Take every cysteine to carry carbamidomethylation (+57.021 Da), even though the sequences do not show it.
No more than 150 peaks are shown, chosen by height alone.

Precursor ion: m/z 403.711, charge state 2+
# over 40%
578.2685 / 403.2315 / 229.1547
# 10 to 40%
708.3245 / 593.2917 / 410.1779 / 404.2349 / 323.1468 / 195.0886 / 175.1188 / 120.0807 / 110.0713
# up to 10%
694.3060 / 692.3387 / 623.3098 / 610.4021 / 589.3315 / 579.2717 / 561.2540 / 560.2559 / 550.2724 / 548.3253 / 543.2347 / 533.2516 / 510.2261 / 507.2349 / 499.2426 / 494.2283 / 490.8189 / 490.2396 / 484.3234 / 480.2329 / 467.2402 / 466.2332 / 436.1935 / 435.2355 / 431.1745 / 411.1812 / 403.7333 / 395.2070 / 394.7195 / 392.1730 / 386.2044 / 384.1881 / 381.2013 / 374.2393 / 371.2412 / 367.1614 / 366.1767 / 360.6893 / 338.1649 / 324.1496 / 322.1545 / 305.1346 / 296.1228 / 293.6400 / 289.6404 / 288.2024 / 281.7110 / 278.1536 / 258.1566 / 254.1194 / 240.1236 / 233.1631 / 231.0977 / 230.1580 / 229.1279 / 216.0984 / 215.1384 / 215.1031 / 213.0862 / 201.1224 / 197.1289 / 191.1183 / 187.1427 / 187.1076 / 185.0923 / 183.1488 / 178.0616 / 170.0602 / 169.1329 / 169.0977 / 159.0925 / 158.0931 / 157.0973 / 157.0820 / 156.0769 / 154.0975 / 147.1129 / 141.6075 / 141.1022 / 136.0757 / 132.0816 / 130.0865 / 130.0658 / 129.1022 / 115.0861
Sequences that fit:
  GHQSPAPL | probable
Modifications: none
Chemical formula: C35H55N11O11
Theoretical neutral mass: 805.4083 Da
Matched intensity: 46%
Backbone bonds with an ion: 6 of 7
Precursor neutral mass: 805.407 Da
Termini: one end was not made by the enzyme
Stretches of unproven order: G1-H2
Assigned peaks: 229.1547 [y2]; 195.0886 [b2]; 323.1468 [b3]; 410.1779 [b4]; 507.2349 [b5]; 254.1194 [b5²⁺]; 578.2685 [b6]; 289.6404 [b6²⁺]; 338.1649 [b7²⁺]; 305.1346 [b3-H2O]; 392.1730 [b4-H2O]; 560.2559 [b6-H2O]; 550.2724 [a6]; 141.1022 [int. PA-CO]; 157.0973 [int. SP-CO]; 169.0977 [int. PA]; 185.0923 [int. SP]; 216.0984 [int. QS]; 384.1881 [int. QSPA]; 110.0713 [Imm-H]; 230.1580 [y2+i]; 324.1496 [b3+i]; 411.1812 [b4+i]; 561.2540 [b6-H2O+i]; 579.2717 [b6+i]

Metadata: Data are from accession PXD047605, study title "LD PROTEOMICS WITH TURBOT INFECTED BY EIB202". Sample from Scophthalmus maximus. Sample details: material: liver lipid droplets; time: 48 hours post-injection; treatment: PBS injection (control). The proteins had been digested by trypsin. Instrument: Q Exactive HF; fragmentation: HCD.